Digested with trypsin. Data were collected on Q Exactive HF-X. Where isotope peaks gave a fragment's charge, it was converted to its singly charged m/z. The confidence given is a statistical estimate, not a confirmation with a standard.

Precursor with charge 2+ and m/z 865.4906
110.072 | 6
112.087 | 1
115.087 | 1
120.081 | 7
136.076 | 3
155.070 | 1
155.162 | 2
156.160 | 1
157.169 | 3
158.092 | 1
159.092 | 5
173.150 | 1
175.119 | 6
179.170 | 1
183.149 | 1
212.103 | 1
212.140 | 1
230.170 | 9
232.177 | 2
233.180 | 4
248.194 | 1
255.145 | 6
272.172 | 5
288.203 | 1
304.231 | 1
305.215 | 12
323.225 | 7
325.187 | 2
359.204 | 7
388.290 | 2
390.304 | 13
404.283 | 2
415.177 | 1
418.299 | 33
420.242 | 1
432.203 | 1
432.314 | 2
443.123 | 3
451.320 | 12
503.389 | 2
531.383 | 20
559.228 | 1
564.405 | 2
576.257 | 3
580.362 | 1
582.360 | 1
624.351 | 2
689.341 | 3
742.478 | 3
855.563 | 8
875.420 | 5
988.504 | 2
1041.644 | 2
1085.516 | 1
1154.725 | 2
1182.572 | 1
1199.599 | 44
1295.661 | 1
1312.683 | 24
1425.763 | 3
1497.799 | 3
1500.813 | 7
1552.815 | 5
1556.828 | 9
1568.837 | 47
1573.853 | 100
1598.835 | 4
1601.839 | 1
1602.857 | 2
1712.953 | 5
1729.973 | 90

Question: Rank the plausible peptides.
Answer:
1. [TMTpro]-ILPNLWLGSC[Carbamidomethyl]PR (99%)

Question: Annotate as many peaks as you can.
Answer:
175.119  y1
272.172  y2
432.203  y3
576.257  y5
689.341  y6
875.420  y7
988.504  y8
1199.599  y10
1312.683  y11
418.299  b1
531.383  b2
742.478  b4
855.563  b5
1041.644  b6
1154.725  b7
158.092  y1-NH3
255.145  y2-NH3
415.177  y3-NH3
559.228  y5-NH3
1085.516  y9-NH3
1182.572  y10-NH3
1295.661  y11-NH3
390.304  a1
503.389  a2
1729.973  precursor
325.187  internal-LPN
624.351  internal-PNLWL
112.087  imm(R-NH3)
159.092  imm(W)
305.215  tag ion

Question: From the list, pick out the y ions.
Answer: y1, y2, y3, y5, y6, y7, y8, y10 and y11.

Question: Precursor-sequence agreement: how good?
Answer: The m/z calculates to 865.4908, so the error is -0.2 ppm.